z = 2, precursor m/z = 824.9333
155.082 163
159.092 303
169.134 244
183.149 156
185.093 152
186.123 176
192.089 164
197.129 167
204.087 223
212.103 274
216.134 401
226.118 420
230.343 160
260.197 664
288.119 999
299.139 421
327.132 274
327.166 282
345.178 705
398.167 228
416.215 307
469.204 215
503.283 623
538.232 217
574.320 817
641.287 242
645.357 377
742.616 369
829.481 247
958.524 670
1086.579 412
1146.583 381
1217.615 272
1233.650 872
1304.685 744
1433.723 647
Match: SKEAFQEALAAAGDKL (99%)
Molecular formula: C72H117N19O25 | Monoisotopic mass: 1647.8468 Da | Precursor error: +3.2 ppm | Backbone bonds with an ion: 11 of 15 | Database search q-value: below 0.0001 | Precursor neutral mass: 1647.852 Da
Labelled peaks: 216.134 b2 | 260.197 y2 | 327.166 b3-H2O | 345.178 b3 | 416.215 b4 | 503.283 y5 | 574.320 y6 | 645.357 y7 | 829.481 y9 | 958.524 y10 | 1086.579 y11 | 1146.583 b11 | 1217.615 b12 | 1233.650 y12 | 1304.685 y13 | 1433.723 y14

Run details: Undigested sample; no protease applied. Acquisition was done on Q Exactive.